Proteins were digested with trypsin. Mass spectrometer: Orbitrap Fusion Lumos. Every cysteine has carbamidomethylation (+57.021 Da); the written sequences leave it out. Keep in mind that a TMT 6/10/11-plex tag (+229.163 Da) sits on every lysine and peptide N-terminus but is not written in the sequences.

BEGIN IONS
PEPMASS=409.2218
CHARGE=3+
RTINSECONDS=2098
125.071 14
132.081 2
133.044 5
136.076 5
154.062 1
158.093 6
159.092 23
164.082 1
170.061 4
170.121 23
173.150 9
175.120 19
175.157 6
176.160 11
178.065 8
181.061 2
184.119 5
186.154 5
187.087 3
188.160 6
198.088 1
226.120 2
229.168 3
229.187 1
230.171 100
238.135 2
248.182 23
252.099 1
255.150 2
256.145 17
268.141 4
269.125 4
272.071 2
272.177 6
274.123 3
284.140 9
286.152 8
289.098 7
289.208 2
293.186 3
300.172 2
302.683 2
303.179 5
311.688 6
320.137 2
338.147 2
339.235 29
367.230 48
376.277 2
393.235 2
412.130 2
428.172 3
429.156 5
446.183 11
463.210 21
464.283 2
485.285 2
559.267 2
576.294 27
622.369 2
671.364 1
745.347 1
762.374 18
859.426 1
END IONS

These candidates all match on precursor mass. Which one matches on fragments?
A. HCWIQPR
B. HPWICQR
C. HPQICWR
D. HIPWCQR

Answer: B (HPWICQR). Compare the matched b and y ions: 5 for A, 9 for B, 6 for C and 6 for D.

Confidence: high, 99%
Peak assignments: 133.04 imm(C(cam)), 158.09 y1-NH3, 159.09 imm(W), 175.12 y1, 184.12 b1^2+, 230.17 tag ion, 256.15 int(PW-CO), 272.18 int(WI-CO), 274.12 int(IC), 284.14 int(PW), 286.15 y2-NH3, 289.10 int(CQ), 300.17 int(WI), 303.18 y2, 339.24 a1, 367.23 b1, 446.18 y3-NH3, 463.21 y3, 464.28 b2, 559.27 y4-NH3, 576.29 y4, 622.37 a3, 745.35 y5-NH3, 762.37 y5, 859.43 y6